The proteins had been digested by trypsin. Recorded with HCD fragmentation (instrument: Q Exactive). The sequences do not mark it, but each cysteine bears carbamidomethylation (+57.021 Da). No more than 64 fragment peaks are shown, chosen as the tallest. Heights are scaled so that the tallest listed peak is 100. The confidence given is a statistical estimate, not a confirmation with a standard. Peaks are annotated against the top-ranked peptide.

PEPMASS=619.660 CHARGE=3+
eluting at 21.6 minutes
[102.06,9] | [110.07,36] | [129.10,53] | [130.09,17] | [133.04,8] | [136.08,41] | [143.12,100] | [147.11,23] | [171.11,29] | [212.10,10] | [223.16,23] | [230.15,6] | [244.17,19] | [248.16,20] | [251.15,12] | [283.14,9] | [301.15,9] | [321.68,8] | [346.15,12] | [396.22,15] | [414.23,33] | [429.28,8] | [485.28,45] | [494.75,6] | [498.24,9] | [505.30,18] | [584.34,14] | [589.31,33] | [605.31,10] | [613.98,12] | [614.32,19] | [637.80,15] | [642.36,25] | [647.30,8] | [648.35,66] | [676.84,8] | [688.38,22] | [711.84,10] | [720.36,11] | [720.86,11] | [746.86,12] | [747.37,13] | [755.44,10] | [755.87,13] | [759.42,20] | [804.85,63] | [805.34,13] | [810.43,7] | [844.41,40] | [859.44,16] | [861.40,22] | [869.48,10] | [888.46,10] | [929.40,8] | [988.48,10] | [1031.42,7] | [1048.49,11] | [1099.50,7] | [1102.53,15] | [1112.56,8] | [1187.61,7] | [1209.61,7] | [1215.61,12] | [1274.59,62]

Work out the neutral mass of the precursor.
Taking the proton mass 1.00728 off the m/z and then multiplying by 3 gives 1855.958 Da.

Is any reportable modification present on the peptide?
No, there is none to report.

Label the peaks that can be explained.
y1 +K (147.11); y2 +T (248.16); y5 +SAV (505.30); y6 +H (642.36); y6++ (321.68); y7 +L (755.44); y8 +N (869.48); y10 +NE (1112.56); y11 +P (1209.61); y11++ (605.31); b4 (485.28); b5 +Y (648.35); b7 +PN (859.44); b8 +E (988.48); b8++ (494.75); b9 +N (1102.53); b10 +L (1215.61); b11++ +H (676.84); b12++ +S (720.36); b13++ +A (755.87); y1-H2O (129.10); y1-NH3 (130.09); y2-H2O (230.15); b12-NH3++ (711.84); b13-H2O++ (746.86); b13-NH3++ (747.37); a10 (1187.61); precursor-NH3+++ (613.98); immonium E (102.06); immonium H (110.07); immonium Y (136.08); precursor-NH3+++ isotope (614.32); b12++ isotope (720.86)

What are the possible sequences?
RLSQYPNENLHSAVTK
Confidence: very strong, 99%
Another precursor seems to contribute: AVGDKLPECEAVCGKPK [z=3] - b2 (171.11); y2 (244.17); y4 (429.28); b6 (584.34); y5 (589.31); y6 (688.38); y7 (759.42); b8 (810.43); y8 (888.46); y9 (1048.49); b10 (1099.50); y11 (1274.59)